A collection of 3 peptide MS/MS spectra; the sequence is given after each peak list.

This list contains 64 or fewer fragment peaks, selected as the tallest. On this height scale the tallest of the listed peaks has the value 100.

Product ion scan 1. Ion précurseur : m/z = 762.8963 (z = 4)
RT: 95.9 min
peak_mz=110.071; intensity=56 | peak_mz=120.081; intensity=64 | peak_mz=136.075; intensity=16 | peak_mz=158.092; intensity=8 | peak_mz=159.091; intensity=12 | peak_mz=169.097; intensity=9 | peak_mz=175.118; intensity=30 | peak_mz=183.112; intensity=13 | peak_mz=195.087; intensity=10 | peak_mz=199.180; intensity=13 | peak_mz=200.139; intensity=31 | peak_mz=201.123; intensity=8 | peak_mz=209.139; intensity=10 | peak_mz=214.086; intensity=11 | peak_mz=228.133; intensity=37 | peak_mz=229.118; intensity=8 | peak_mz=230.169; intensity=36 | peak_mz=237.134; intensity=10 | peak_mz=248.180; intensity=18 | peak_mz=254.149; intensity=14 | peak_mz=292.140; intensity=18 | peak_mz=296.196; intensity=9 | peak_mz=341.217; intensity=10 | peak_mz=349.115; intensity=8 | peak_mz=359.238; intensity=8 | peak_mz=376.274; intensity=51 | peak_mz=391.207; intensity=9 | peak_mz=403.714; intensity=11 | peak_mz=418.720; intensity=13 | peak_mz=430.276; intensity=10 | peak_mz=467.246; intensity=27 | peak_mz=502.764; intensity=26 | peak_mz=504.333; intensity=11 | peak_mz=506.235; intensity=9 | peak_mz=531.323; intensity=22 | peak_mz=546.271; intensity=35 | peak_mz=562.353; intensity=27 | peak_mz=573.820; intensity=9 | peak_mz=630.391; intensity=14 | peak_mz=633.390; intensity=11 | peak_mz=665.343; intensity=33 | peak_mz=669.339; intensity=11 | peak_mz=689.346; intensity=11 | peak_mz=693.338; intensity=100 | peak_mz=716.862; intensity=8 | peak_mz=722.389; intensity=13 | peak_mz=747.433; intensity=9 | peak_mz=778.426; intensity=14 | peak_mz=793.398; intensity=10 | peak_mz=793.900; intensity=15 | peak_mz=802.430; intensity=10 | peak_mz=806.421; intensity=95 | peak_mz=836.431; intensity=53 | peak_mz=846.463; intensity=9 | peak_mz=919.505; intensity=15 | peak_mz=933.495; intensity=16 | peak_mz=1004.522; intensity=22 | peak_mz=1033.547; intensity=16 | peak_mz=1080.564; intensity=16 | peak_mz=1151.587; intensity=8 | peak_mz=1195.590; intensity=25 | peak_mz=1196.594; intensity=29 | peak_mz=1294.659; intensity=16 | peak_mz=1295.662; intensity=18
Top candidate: [+229.1629]-DGSGFLINLIDSPGHVDFSSEVTAALR selected as M+2 (confidence 99%)
Modifications: a TMT 6/10/11-plex tag on the N-terminus
Cleavages seen: 16 of 26
Source protein: Elongation factor 2 (Eef2, P58252)
Precursor neutral mass: 3047.556 Da (M+2 peak)
Stretches of unproven order: D1-G4, L9-S12, P13-H15, S20-E21, A25-L26
Interpreted peaks:
peak_mz=110.071; intensity=56; id=imm. H | peak_mz=120.081; intensity=64; id=imm. F | peak_mz=136.075; intensity=16; id=? | peak_mz=158.092; intensity=8; id=y1-NH3 | peak_mz=159.091; intensity=12; id=? | peak_mz=169.097; intensity=9; id=? | peak_mz=175.118; intensity=30; id=y1 | peak_mz=183.112; intensity=13; id=internal VT-H2O | peak_mz=195.087; intensity=10; id=internal GH | peak_mz=199.180; intensity=13; id=? | peak_mz=200.139; intensity=31; id=internal IN-CO | peak_mz=201.123; intensity=8; id=internal VT | peak_mz=209.139; intensity=10; id=internal HV-CO | peak_mz=214.086; intensity=11; id=? | peak_mz=228.133; intensity=37; id=internal IN | peak_mz=229.118; intensity=8; id=internal ID | peak_mz=230.169; intensity=36; id=intact tag | peak_mz=237.134; intensity=10; id=internal HV | peak_mz=248.180; intensity=18; id=? | peak_mz=254.149; intensity=14; id=? | peak_mz=292.140; intensity=18; id=internal PGH | peak_mz=296.196; intensity=9; id=? | peak_mz=341.217; intensity=10; id=internal LIN | peak_mz=349.115; intensity=8; id=? | peak_mz=359.238; intensity=8; id=y3 | peak_mz=376.274; intensity=51; id=? | peak_mz=391.207; intensity=9; id=internal PGHV | peak_mz=403.714; intensity=11; id=? | peak_mz=418.720; intensity=13; id=? | peak_mz=430.276; intensity=10; id=y4 | peak_mz=467.246; intensity=27; id=? | peak_mz=502.764; intensity=26; id=? | peak_mz=504.333; intensity=11; id=? | peak_mz=506.235; intensity=9; id=internal PGHVD | peak_mz=531.323; intensity=22; id=y5 | peak_mz=546.271; intensity=35; id=b4 | peak_mz=562.353; intensity=27; id=? | peak_mz=573.820; intensity=9; id=? | peak_mz=630.391; intensity=14; id=y6 | peak_mz=633.390; intensity=11; id=? | peak_mz=665.343; intensity=33; id=a5 | peak_mz=669.339; intensity=11; id=? | peak_mz=689.346; intensity=11; id=? | peak_mz=693.338; intensity=100; id=b5 | peak_mz=716.862; intensity=8; id=? | peak_mz=722.389; intensity=13; id=? | peak_mz=747.433; intensity=9; id=? | peak_mz=778.426; intensity=14; id=a6 | peak_mz=793.398; intensity=10; id=y15++ | peak_mz=793.900; intensity=15; id=y15++ isotope | peak_mz=802.430; intensity=10; id=? | peak_mz=806.421; intensity=95; id=b6 | peak_mz=836.431; intensity=53; id=? | peak_mz=846.463; intensity=9; id=y8 | peak_mz=919.505; intensity=15; id=b7 | peak_mz=933.495; intensity=16; id=y9 | peak_mz=1004.522; intensity=22; id=? | peak_mz=1033.547; intensity=16; id=b8 | peak_mz=1080.564; intensity=16; id=y10 | peak_mz=1151.587; intensity=8; id=? | peak_mz=1195.590; intensity=25; id=y11 | peak_mz=1196.594; intensity=29; id=y11 isotope | peak_mz=1294.659; intensity=16; id=y12 | peak_mz=1295.662; intensity=18; id=y12 isotope

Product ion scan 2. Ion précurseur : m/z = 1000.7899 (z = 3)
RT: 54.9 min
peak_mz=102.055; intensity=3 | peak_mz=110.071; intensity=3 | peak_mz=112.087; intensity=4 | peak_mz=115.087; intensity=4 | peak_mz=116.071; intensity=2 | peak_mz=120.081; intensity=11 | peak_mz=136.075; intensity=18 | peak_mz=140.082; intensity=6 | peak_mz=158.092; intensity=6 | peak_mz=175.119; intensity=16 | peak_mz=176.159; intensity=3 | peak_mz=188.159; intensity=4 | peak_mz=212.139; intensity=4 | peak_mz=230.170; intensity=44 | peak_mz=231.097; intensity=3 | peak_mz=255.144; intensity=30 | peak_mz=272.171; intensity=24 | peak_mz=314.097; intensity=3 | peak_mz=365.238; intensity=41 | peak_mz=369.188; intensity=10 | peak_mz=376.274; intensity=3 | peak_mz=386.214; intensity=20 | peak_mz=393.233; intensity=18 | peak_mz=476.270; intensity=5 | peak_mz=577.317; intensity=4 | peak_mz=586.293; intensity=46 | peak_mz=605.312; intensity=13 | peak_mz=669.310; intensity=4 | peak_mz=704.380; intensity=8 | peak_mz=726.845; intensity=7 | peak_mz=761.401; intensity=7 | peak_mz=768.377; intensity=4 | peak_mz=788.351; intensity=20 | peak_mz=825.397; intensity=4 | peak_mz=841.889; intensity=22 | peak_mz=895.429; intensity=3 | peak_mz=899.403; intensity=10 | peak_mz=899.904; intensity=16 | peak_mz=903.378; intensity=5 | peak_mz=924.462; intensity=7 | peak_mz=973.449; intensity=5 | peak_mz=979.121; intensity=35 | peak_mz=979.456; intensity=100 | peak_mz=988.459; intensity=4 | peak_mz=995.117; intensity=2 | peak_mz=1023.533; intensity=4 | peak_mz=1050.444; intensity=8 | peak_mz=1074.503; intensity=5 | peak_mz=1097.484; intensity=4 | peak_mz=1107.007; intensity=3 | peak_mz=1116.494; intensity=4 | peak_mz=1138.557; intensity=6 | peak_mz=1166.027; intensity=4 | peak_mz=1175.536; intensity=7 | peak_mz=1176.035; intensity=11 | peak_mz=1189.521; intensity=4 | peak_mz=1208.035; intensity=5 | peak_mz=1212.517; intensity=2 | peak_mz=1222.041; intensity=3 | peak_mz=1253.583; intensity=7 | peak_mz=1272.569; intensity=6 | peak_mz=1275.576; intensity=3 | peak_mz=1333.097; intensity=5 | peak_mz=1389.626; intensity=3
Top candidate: [+229.1629]-YM[+15.9949]EVGYVDDTEFVRFDSDAENPR selected as M+1 (confidence 99%)
Modifications: a TMT 6/10/11-plex tag on the N-terminus and oxidation on M2
Cleavages seen: 15 of 22
Precursor neutral mass: 2999.348 Da (M+1 peak)
Stretches of unproven order: M2-E3, V7-D8, T10-E11, F12-R14, S17-D18, A19-E20
Interpreted peaks:
peak_mz=102.055; intensity=3; id=imm. E | peak_mz=110.071; intensity=3; id=? | peak_mz=112.087; intensity=4; id=imm. R-NH3 | peak_mz=115.087; intensity=4; id=? | peak_mz=116.071; intensity=2; id=? | peak_mz=120.081; intensity=11; id=imm. F | peak_mz=136.075; intensity=18; id=imm. Y | peak_mz=140.082; intensity=6; id=? | peak_mz=158.092; intensity=6; id=y1-NH3 | peak_mz=175.119; intensity=16; id=y1 | peak_mz=176.159; intensity=3; id=? | peak_mz=188.159; intensity=4; id=? | peak_mz=212.139; intensity=4; id=? | peak_mz=230.170; intensity=44; id=intact tag | peak_mz=231.097; intensity=3; id=internal TE | peak_mz=255.144; intensity=30; id=y2-NH3 | peak_mz=272.171; intensity=24; id=y2 | peak_mz=314.097; intensity=3; id=? | peak_mz=365.238; intensity=41; id=a1 | peak_mz=369.188; intensity=10; id=y3-NH3 | peak_mz=376.274; intensity=3; id=? | peak_mz=386.214; intensity=20; id=y3 | peak_mz=393.233; intensity=18; id=b1 | peak_mz=476.270; intensity=5; id=b2-CH4SO | peak_mz=577.317; intensity=4; id=? | peak_mz=586.293; intensity=46; id=y5 | peak_mz=605.312; intensity=13; id=b3-CH4SO | peak_mz=669.310; intensity=4; id=b3 | peak_mz=704.380; intensity=8; id=b4-CH4SO | peak_mz=726.845; intensity=7; id=y12++ | peak_mz=761.401; intensity=7; id=b5-CH4SO | peak_mz=768.377; intensity=4; id=b4 | peak_mz=788.351; intensity=20; id=y7 | peak_mz=825.397; intensity=4; id=b5 | peak_mz=841.889; intensity=22; id=y14++ | peak_mz=895.429; intensity=3; id=? | peak_mz=899.403; intensity=10; id=y15++ | peak_mz=899.904; intensity=16; id=y15++ isotope | peak_mz=903.378; intensity=5; id=y8 | peak_mz=924.462; intensity=7; id=b6-CH4SO | peak_mz=973.449; intensity=5; id=? | peak_mz=979.121; intensity=35; id=p-CH4SO+++ | peak_mz=979.456; intensity=100; id=p-CH4SO+++ isotope | peak_mz=988.459; intensity=4; id=b6 | peak_mz=995.117; intensity=2; id=? | peak_mz=1023.533; intensity=4; id=b7-CH4SO | peak_mz=1050.444; intensity=8; id=y9 | peak_mz=1074.503; intensity=5; id=? | peak_mz=1097.484; intensity=4; id=? | peak_mz=1107.007; intensity=3; id=? | peak_mz=1116.494; intensity=4; id=y19++ | peak_mz=1138.557; intensity=6; id=b8-CH4SO | peak_mz=1166.027; intensity=4; id=y20++ | peak_mz=1175.536; intensity=7; id=? | peak_mz=1176.035; intensity=11; id=? | peak_mz=1189.521; intensity=4; id=y10-NH3 | peak_mz=1208.035; intensity=5; id=? | peak_mz=1212.517; intensity=2; id=? | peak_mz=1222.041; intensity=3; id=y21-NH3++ | peak_mz=1253.583; intensity=7; id=b9-CH4SO | peak_mz=1272.569; intensity=6; id=? | peak_mz=1275.576; intensity=3; id=? | peak_mz=1333.097; intensity=5; id=? | peak_mz=1389.626; intensity=3; id=?

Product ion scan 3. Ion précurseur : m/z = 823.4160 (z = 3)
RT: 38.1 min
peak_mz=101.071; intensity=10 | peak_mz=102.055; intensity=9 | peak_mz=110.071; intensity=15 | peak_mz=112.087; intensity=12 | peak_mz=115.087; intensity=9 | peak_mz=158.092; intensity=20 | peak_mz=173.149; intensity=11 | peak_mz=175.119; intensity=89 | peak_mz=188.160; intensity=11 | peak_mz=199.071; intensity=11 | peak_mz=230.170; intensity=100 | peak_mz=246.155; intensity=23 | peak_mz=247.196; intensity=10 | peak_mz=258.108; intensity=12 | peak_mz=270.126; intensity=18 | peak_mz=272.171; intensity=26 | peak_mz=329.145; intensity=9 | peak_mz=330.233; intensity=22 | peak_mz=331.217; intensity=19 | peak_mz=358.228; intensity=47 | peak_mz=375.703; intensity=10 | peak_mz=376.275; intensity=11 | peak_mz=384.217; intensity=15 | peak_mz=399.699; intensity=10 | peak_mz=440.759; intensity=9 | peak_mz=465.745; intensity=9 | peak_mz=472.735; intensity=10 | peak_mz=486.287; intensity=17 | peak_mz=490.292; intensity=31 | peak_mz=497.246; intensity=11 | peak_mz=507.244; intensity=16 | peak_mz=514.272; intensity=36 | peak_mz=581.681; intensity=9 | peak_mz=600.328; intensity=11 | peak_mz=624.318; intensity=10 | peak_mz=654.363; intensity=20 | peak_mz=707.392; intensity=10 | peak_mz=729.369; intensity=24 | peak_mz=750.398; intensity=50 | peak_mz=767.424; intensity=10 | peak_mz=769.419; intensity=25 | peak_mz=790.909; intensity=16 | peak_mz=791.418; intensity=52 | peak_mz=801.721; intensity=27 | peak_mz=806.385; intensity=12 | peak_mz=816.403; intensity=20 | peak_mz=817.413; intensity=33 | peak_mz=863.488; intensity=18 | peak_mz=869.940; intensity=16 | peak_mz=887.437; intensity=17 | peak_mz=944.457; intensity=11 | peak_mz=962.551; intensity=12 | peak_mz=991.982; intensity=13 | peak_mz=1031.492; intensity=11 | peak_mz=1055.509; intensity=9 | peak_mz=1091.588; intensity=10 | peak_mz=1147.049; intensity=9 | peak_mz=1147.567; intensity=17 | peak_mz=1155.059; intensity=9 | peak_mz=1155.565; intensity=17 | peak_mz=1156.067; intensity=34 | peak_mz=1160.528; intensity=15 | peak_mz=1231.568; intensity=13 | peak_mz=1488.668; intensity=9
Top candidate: [+229.1629]-QQNESAGSEAQEVIPRPAGNR selected as M+1 (confidence 99%)
Modifications: a TMT 6/10/11-plex tag on the N-terminus
Cleavages seen: 15 of 20
Source protein: Smad nuclear-interacting protein 1 (Snip1, Q8BIZ6)
Precursor neutral mass: 2467.226 Da (M+1 peak)
Stretches of unproven order: Q11-E12, P15-R16, P17-N20
Interpreted peaks:
peak_mz=101.071; intensity=10; id=imm. Q | peak_mz=102.055; intensity=9; id=imm. E | peak_mz=110.071; intensity=15; id=? | peak_mz=112.087; intensity=12; id=imm. R-NH3 | peak_mz=115.087; intensity=9; id=? | peak_mz=158.092; intensity=20; id=y1-NH3 | peak_mz=173.149; intensity=11; id=? | peak_mz=175.119; intensity=89; id=y1 | peak_mz=188.160; intensity=11; id=? | peak_mz=199.071; intensity=11; id=? | peak_mz=230.170; intensity=100; id=intact tag | peak_mz=246.155; intensity=23; id=? | peak_mz=247.196; intensity=10; id=? | peak_mz=258.108; intensity=12; id=internal QE | peak_mz=270.126; intensity=18; id=? | peak_mz=272.171; intensity=26; id=? | peak_mz=329.145; intensity=9; id=internal EAQ | peak_mz=330.233; intensity=22; id=a1 | peak_mz=331.217; intensity=19; id=? | peak_mz=358.228; intensity=47; id=b1 | peak_mz=375.703; intensity=10; id=y7-NH3++ | peak_mz=376.275; intensity=11; id=? | peak_mz=384.217; intensity=15; id=y7++ | peak_mz=399.699; intensity=10; id=? | peak_mz=440.759; intensity=9; id=y8++ | peak_mz=465.745; intensity=9; id=? | peak_mz=472.735; intensity=10; id=? | peak_mz=486.287; intensity=17; id=b2 | peak_mz=490.292; intensity=31; id=y9++ | peak_mz=497.246; intensity=11; id=y5-NH3 | peak_mz=507.244; intensity=16; id=? | peak_mz=514.272; intensity=36; id=y5 | peak_mz=581.681; intensity=9; id=? | peak_mz=600.328; intensity=11; id=b3 | peak_mz=624.318; intensity=10; id=? | peak_mz=654.363; intensity=20; id=y12++ | peak_mz=707.392; intensity=10; id=? | peak_mz=729.369; intensity=24; id=b4 | peak_mz=750.398; intensity=50; id=y7-NH3 | peak_mz=767.424; intensity=10; id=y7 | peak_mz=769.419; intensity=25; id=? | peak_mz=790.909; intensity=16; id=y15++ | peak_mz=791.418; intensity=52; id=? | peak_mz=801.721; intensity=27; id=? | peak_mz=806.385; intensity=12; id=? | peak_mz=816.403; intensity=20; id=b5 | peak_mz=817.413; intensity=33; id=p-NH3+++ | peak_mz=863.488; intensity=18; id=y8-NH3 | peak_mz=869.940; intensity=16; id=y17++ | peak_mz=887.437; intensity=17; id=b6 | peak_mz=944.457; intensity=11; id=b7 | peak_mz=962.551; intensity=12; id=y9-NH3 | peak_mz=991.982; intensity=13; id=? | peak_mz=1031.492; intensity=11; id=b8 | peak_mz=1055.509; intensity=9; id=y20++ | peak_mz=1091.588; intensity=10; id=y10-NH3 | peak_mz=1147.049; intensity=9; id=? | peak_mz=1147.567; intensity=17; id=? | peak_mz=1155.059; intensity=9; id=? | peak_mz=1155.565; intensity=17; id=? | peak_mz=1156.067; intensity=34; id=? | peak_mz=1160.528; intensity=15; id=b9 | peak_mz=1231.568; intensity=13; id=b10 | peak_mz=1488.668; intensity=9; id=b12

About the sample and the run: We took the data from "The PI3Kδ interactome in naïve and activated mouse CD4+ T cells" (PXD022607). Sample source (organism): Mus musculus. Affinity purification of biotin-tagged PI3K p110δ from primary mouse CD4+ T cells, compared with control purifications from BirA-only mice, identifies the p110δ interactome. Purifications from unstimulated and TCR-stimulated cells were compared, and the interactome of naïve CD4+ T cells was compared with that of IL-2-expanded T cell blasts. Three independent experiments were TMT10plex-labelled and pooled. Sample details: material: CD4+ T cell blasts; extract: streptavidin affinity purification; mixed: p110δ-AviTag vs control pull-down, unstimulated vs TCR-stimulated. Digestion enzyme: trypsin. Spectra from Q Exactive Plus, fragmentation method HCD.